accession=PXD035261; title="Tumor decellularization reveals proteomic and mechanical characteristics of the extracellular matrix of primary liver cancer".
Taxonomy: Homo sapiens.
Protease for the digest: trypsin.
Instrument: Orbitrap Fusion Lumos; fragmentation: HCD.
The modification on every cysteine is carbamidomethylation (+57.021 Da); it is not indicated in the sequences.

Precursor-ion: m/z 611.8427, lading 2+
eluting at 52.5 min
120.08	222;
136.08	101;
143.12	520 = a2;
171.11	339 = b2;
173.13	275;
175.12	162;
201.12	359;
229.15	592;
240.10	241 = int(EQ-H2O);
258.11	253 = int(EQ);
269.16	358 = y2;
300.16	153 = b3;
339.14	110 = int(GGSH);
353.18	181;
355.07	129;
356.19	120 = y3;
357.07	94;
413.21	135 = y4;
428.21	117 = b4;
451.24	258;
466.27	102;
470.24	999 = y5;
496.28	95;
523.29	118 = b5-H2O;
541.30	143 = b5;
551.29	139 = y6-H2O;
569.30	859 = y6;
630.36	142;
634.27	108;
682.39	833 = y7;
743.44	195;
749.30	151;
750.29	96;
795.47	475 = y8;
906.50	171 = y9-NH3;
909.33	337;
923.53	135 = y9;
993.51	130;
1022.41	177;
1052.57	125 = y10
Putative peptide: GLEQLLVGGSHL (secure)
Elemental formula: C54H91N15O17
Precursor mass error: -0.7 ppm
Protein: Collagen alpha-1(VI) chain (COL6A1, P12109)
Residues: 136-147
Organism: Homo sapiens
Observed mass: 1221.671 Da
Peptide ends: one end was not made by the enzyme